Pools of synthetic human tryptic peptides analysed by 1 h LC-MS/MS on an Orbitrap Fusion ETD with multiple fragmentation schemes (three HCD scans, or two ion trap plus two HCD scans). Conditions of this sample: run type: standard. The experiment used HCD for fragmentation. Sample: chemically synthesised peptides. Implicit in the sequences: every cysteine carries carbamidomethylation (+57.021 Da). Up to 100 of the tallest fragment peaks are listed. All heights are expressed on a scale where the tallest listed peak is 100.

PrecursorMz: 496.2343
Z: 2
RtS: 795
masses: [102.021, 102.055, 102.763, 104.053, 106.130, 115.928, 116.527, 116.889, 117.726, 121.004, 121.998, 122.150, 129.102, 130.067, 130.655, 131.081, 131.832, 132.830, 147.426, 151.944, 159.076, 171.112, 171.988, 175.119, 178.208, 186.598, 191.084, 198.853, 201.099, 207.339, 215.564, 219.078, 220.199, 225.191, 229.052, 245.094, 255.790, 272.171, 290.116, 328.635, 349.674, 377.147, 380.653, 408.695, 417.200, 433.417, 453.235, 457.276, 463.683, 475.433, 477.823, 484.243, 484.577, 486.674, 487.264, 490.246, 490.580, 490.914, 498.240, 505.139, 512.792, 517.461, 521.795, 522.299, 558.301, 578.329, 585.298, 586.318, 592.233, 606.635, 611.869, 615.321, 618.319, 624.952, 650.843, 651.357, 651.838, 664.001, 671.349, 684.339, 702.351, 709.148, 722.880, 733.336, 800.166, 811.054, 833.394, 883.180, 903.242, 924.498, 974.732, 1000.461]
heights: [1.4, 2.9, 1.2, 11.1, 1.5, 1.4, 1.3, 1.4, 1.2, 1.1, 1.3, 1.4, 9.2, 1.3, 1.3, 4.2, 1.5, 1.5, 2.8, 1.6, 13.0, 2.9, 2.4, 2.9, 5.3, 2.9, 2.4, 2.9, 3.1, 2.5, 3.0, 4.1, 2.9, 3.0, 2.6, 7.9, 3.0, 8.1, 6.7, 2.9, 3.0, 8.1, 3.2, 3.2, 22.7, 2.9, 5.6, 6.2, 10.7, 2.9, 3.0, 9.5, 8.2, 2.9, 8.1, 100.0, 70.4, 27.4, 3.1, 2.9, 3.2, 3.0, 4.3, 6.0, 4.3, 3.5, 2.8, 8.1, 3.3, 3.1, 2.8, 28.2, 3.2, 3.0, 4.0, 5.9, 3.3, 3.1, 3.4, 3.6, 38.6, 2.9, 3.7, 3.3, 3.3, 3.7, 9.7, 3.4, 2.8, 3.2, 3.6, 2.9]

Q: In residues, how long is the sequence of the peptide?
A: It contains 10 residues.

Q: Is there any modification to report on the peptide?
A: No modification to report.

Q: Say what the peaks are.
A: y1 (175.119); y2 (272.171); y4 (487.264); y5 (558.301); y6 (615.321); y7 (702.351); y8 (833.394); y8 2+ (417.200); b2 (159.076); b3 (290.116); b4 (377.147); b7 (592.233); y7-H2O (684.339); a2 (131.081); immonium M (104.053)

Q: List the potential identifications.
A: SAMSGASQPR
Reliability: firm

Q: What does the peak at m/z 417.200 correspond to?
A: m/z 417.200 corresponds to y8 2+, i.e. the last 8 residues (MSGASQPR), charge 2+.

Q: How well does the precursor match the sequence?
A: With a calculated m/z of 496.2349, the error comes to -1.2 ppm.

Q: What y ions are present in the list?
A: y1, y2, y4, y5, y6, y7 and y8.